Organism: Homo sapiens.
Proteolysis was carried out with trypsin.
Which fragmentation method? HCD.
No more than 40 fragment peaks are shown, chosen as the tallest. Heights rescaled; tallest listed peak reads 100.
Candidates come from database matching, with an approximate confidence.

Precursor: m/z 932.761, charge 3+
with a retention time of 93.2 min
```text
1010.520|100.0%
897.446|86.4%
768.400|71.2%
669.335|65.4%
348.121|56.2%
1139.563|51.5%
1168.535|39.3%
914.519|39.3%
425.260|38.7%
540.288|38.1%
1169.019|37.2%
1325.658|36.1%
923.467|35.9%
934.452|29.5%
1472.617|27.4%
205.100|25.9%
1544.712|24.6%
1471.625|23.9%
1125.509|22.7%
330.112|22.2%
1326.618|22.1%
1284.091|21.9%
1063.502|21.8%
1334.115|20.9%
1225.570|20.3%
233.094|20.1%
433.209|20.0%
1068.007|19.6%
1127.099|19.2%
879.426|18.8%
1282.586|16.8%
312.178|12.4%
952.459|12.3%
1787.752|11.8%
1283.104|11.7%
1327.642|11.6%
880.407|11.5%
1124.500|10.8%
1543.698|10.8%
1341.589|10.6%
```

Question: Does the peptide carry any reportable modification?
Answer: No, nothing to report.

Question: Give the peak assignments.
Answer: 312.178 y2, 425.260 y3, 540.288 y4, 669.335 y5, 768.400 y6, 897.446 y7, 1010.520 y8, 1139.563 y9, 1325.658 y10, 1543.698 y12, 1168.535 y19^2, 1282.586 y21^2, 233.094 b2, 348.121 b3, 1124.500 b10, 1471.625 b13, 879.426 y7-H2O, 880.407 y7-NH3, 330.112 b3-H2O, 205.100 a2, 1472.617 b13 isotope

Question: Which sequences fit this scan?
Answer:
1) MTDLSDNPIHESMWELEVEDLHR [99%]

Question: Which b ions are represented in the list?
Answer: b2, b3, b10 and b13.

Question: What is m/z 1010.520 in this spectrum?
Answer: The signal at m/z 1010.520 is annotated y8: the last 8 residues (LEVEDLHR), charge 1+.

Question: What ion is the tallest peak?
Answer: m/z: 1010.520 | Ion: y8 | Description: the last 8 residues (LEVEDLHR), charge 1+

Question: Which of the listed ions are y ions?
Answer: y2, y3, y4, y5, y6, y7, y8, y9, y10, y12, y19 and y21.